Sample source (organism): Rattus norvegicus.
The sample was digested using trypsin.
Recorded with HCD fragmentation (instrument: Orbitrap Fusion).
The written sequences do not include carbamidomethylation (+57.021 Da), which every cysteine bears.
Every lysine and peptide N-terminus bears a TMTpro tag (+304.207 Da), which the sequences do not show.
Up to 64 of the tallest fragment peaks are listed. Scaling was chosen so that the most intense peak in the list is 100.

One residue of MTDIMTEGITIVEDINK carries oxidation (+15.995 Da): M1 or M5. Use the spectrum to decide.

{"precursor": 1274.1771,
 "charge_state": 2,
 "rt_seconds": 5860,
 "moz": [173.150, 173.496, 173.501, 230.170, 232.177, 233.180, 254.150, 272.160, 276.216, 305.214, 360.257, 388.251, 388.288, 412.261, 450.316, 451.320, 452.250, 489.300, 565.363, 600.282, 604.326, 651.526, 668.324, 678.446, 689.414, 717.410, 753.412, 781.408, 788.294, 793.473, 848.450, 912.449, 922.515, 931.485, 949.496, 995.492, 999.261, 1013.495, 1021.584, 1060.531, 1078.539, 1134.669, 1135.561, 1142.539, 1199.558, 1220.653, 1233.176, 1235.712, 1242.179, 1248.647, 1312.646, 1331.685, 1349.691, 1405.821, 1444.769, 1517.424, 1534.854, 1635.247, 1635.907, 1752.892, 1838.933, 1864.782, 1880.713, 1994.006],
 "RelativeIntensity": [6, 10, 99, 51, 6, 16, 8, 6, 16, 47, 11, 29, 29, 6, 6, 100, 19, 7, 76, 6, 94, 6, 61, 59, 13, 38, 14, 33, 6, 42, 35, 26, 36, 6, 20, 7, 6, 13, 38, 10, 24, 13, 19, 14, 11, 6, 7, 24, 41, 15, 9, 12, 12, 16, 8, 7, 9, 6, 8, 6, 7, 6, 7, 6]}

Compatible with b(1) at 452.250, b(3) at 668.324 and b(4) at 781.408: M1. Not compatible: M5. The site is M1, that is, M[Oxidation]TDIMTEGITIVEDINK.

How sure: 0.99
Fragment annotation: y(1) (451.320), b(3)-64 (604.326), y(2) (565.363), b(3) (668.324), y(3) (678.446), tag ion (305.214), y(4) (793.473), precursor-64^2 (1242.179), b(4)-64 (717.410), y(6) (1021.584), y(5) (922.515), b(5)-64 (848.450), b(4) (781.408), b(5) (912.449), b(7)-64 (1078.539), y(8) (1235.712), b(6)-64 (949.496), b(1) (452.250), b(8)-64 (1135.561), y(10) (1405.821), b(9)-64 (1248.647), b(7) (1142.539), a(4) (753.412), y(7) (1134.669), b(6) (1013.495), b(10)-64 (1349.691), b(8) (1199.558), b(9) (1312.646), y(11) (1534.854), y(12) (1635.907), internal GIT-18 (254.150), b(6)-18 (995.492), b(2)-64 (489.300), internal GIT (272.160)